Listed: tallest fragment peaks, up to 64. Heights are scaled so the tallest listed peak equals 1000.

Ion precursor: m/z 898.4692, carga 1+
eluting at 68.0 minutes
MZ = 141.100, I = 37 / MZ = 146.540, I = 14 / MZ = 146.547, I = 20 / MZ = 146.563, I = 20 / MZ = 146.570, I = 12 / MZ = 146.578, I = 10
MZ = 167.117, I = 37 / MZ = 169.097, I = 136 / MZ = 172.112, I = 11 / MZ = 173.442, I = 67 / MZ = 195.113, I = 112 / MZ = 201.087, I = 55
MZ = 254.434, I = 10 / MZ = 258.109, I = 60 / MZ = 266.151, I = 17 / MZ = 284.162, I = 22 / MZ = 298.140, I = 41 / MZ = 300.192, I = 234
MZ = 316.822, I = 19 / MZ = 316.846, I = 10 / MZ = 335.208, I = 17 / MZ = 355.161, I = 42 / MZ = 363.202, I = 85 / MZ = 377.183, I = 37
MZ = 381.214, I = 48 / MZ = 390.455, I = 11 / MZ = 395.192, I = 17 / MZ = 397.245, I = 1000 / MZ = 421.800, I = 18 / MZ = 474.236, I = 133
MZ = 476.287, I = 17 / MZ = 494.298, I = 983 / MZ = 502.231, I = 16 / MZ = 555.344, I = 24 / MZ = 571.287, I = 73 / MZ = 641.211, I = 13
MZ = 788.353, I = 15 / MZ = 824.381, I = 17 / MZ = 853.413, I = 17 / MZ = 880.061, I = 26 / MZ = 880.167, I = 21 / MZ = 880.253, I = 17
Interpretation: AEGFPPPAI (confidence 0.99)
Formula: C43H63N9O12 | Monoisotopic mass: 897.4596 Da | Precursor mass error: +2.6 ppm | Bonds covered: 5 of 8 | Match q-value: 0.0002 | From protein: Papilin (PAPLN, O95428) | Order not fixed by the main ion series: A1-E2, P7-I9
Ions assigned: 300.192 (y_3) | 397.245 (y_4) | 494.298 (y_5) | 201.087 (b_2) | 258.109 (b_3) | 502.231 (b_5) | 474.236 (a_5) | 167.117 (internal-PP-CO) | 169.097 (internal-PA) | 195.113 (internal-PP) | 266.151 (internal-PPA) | 363.202 (internal-PPPA)

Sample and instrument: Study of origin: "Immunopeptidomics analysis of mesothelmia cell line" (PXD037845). Taxonomy: Homo sapiens. Enzyme: none (no digestion step). Acquired on Orbitrap Fusion.